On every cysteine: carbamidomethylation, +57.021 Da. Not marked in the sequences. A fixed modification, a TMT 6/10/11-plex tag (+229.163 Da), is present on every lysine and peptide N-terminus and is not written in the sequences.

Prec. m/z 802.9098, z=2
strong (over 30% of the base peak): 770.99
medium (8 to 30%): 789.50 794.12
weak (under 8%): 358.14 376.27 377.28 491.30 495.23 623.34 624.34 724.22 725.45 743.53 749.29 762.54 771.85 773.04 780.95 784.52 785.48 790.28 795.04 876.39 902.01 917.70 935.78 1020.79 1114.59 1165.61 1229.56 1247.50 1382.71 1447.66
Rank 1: QHQNTM[Oxidation]EDK
Confidence: 90%
Monoisotopic mass: 1603.8030 Da; Matched intensity: 13%; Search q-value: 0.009; From protein: DNA-dependent protein kinase catalytic subunit (PRKDC, P78527); Location: 2351-2359; Taxon: Homo sapiens; Observed mass: 1603.805 Da; Order taken from the database: H2-Q3, N4-E7
Peaks accounted for: p-H2O 2+ = 794.12, y1 = 376.27, y8 = 1247.50, y2 = 491.30, b3 = 623.34, y1 iso1 = 377.28

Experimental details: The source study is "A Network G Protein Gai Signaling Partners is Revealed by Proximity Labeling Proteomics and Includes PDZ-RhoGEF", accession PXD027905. Source organism: Homo sapiens. The study used BioID2 proximity labeling in intact cells to find proteins that selectively interact with the GTP-bound (active) form of Gαi1. Biotinylated proteins from cells expressing BioID2-tagged Gαi1 constructs, including a constitutively active mutant, were compared by TMT 10-plex quantitative proteomics. All conditions are multiplexed in one pooled, fractionated sample. Protein digestion was performed with trypsin. Precursors were fragmented using CID; instrument: Orbitrap Fusion. Fragment masses are of low resolution, good to about 0.5 m/z.